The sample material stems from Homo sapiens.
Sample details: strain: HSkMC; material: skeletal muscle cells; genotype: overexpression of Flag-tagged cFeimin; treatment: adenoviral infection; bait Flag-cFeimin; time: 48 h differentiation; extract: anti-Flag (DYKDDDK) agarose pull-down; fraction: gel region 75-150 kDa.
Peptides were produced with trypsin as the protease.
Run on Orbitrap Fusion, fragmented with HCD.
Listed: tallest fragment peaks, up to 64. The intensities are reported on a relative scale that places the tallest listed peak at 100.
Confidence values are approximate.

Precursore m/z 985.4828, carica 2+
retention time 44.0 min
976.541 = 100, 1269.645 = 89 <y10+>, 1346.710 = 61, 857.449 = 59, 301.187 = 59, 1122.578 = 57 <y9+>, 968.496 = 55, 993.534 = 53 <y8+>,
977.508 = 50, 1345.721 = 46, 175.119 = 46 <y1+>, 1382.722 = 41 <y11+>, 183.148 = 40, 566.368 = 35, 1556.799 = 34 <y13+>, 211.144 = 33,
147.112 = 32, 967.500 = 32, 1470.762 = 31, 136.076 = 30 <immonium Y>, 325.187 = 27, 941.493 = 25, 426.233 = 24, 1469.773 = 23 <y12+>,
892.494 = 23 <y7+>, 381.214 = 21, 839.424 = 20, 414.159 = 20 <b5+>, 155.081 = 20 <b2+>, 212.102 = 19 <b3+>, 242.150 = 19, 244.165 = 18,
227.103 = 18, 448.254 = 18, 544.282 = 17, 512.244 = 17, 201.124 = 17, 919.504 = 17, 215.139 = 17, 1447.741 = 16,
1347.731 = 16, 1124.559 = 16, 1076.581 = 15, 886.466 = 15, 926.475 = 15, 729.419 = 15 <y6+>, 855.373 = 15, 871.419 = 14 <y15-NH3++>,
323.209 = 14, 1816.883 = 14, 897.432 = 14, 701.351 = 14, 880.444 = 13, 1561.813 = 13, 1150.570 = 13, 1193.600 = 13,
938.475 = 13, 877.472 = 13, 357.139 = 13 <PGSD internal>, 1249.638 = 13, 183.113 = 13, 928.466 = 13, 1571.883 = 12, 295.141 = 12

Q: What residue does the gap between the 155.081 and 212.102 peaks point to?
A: The two peaks differ by 57.021; this matches glycine (G), residue mass 57.021.

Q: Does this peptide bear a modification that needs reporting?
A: None to report.

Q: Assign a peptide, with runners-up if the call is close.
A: GPGSDSSLFETYNVELVR
Probability correct: 0.99

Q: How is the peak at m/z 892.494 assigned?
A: You are looking at y7+ at m/z 892.494, which corresponds to the last 7 residues (YNVELVR), charge 1+.